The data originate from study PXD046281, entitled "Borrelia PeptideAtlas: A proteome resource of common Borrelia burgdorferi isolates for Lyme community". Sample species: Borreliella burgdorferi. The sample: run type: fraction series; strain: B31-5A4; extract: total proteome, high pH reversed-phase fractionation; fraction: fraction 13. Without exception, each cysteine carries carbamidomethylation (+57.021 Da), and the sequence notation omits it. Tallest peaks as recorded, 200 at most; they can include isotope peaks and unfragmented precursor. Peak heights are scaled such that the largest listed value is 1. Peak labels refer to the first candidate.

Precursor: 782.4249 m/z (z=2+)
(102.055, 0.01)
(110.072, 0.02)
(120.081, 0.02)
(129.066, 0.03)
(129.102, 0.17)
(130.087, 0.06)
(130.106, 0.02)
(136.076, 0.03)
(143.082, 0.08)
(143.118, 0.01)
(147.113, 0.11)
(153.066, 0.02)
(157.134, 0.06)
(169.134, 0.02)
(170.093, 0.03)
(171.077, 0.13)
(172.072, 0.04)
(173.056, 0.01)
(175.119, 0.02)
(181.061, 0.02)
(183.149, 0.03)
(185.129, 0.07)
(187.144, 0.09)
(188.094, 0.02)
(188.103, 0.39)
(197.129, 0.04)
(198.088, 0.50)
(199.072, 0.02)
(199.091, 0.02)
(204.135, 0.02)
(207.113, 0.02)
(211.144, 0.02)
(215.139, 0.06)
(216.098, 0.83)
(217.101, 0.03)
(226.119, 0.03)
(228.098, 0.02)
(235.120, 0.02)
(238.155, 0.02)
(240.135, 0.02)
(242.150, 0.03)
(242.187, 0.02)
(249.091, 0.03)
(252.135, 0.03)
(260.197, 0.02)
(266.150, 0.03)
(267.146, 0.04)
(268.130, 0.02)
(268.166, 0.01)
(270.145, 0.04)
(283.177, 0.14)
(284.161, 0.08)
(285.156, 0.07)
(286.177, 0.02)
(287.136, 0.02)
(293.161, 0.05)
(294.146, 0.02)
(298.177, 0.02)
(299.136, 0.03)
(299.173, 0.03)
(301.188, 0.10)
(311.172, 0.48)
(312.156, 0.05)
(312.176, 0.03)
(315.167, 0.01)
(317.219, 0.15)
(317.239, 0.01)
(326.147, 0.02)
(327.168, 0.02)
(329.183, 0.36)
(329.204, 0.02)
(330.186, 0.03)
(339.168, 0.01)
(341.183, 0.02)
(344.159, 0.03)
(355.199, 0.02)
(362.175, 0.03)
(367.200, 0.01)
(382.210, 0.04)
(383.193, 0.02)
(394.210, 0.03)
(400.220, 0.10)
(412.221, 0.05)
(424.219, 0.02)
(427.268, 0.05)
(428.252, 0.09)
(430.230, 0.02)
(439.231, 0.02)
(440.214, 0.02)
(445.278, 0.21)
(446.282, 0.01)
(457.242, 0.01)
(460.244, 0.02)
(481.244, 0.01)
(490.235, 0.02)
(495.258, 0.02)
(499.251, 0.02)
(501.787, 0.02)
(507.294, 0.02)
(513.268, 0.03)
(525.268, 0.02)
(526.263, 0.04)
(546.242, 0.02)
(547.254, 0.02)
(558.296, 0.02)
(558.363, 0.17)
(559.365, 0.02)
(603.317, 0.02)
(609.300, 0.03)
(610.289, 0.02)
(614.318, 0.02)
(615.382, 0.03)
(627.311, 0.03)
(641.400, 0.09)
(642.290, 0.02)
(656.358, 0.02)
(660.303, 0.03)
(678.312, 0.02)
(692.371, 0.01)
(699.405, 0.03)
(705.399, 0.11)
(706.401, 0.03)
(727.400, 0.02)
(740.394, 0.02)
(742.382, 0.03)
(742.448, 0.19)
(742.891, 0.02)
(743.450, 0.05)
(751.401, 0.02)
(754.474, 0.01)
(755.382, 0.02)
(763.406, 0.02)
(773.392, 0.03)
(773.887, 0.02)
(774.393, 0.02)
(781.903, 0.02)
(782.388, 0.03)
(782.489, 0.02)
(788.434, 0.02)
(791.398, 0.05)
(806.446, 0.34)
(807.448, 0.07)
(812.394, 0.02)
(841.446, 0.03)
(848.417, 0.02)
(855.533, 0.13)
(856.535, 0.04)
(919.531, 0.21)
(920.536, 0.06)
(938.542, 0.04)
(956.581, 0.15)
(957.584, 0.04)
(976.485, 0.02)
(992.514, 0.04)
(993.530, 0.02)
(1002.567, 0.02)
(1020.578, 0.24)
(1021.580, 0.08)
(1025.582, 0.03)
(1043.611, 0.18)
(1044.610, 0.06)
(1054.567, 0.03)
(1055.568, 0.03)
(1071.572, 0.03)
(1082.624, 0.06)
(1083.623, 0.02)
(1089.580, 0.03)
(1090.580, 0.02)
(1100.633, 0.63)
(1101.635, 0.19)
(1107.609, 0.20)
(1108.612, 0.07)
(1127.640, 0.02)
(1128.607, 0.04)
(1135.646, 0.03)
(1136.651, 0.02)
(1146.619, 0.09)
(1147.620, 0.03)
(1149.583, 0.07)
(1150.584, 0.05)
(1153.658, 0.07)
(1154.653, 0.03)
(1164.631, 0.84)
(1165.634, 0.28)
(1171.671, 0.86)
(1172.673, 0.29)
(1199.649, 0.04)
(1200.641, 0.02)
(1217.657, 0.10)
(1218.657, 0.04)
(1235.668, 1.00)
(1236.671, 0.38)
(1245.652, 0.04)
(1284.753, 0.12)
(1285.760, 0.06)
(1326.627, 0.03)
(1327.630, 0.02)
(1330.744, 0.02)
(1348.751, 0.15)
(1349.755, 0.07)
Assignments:
* 1235.668 = y12+
* 1171.671 = y12-CH4SO+
* 1164.631 = y11+
* 216.098 = b2+
* 1100.633 = y11-CH4SO+
* 198.088 = b2-H2O+
* 311.172 = b3-H2O+
* 188.103 = a2+
* 1236.671 = y12+ iso1
* 329.183 = b3+
* 806.446 = y7+
* 1172.673 = y12-CH4SO+ iso1
* 1165.634 = y11+ iso1
* 1020.578 = y9+
* 445.278 = y4+
* 919.531 = y8+
* 1107.609 = y10+
* 742.448 = y7-CH4SO+
* 1101.635 = y11-CH4SO+ iso1
* 1043.611 = y10-CH4SO+
* 558.363 = y5+
* 129.102 = y1-H2O+
* 317.219 = y3+
* 1348.751 = y13+
* 956.581 = y9-CH4SO+
* 855.533 = y8-CH4SO+
* 1284.753 = y13-CH4SO+
* 147.113 = y1+
* 705.399 = y6+
* 400.220 = b4+
* 301.188 = a3+
* 1217.657 = y12-H2O+
* 641.400 = y6-CH4SO+
* 187.144 = internal TI-CO
* 428.252 = y4-NH3+
* 1146.619 = y11-H2O+
* 1021.580 = y9+ iso1
* 185.129 = internal IA
* 1349.755 = y13+ iso1
* 1108.612 = y10+ iso1
* 807.448 = y7+ iso1
* 157.134 = internal IA-CO
* 130.087 = y1-NH3+
* 920.536 = y8+ iso1
* 1285.760 = y13-CH4SO+ iso1
* 215.139 = internal TI
* 1044.610 = y10-CH4SO+ iso1
* 312.156 = b3-NH3+
* 427.268 = y4-H2O+
* 743.450 = y7-CH4SO+ iso1
* 382.210 = b4-H2O+
* 1218.657 = y12-H2O+ iso1
* 197.129 = internal TI-H2O
* 856.535 = y8-CH4SO+ iso1
* 526.263 = b6-H2O+
* 957.584 = y9-CH4SO+ iso1
* 299.173 = internal IQG
* 330.186 = b3+ iso1
* 242.150 = internal IQ
* 1147.620 = y11-H2O+ iso1
* 129.066 = internal AG
* 706.401 = y6+ iso1
* 312.176 = b3-H2O+ iso1
* 627.311 = b7-H2O+
* 344.159 = internal LTM[+15.9949]-H2O
* 1055.568 = b11-CH4SO+
* 841.446 = b9-H2O+
* 249.091 = internal TM[+15.9949]
* 362.175 = internal LTM[+15.9949]
* 217.101 = b2+ iso1
* 439.231 = b5-H2O+
* 559.365 = y5+ iso1
* 242.187 = y2-H2O+
* 286.177 = internal TIA
* 260.197 = y2+
* 383.193 = b4-NH3+
* 740.394 = b8-H2O+
* 199.072 = b2-NH3+
* 490.235 = internal TM[+15.9949]IQ
* 130.106 = y1-H2O+ iso1
* 501.787 = y9-H2O++
* 1330.744 = y13-H2O+
* 199.091 = b2-H2O+ iso1
* 788.434 = y7-H2O+
* 1002.567 = y9-H2O+
* 440.214 = b5-NH3+
* 446.282 = y4+ iso1
* 268.166 = internal TIA-H2O
* 457.242 = b5+
Best match: NTIAGSTLTM[+15.9949]IQGLK [99%]
Modified residues: oxidation on M10
Formula: C66H118N18O23S
Explained intensity: 80%
Bond coverage: 13 of 14
Stretches of unproven order: N1-T2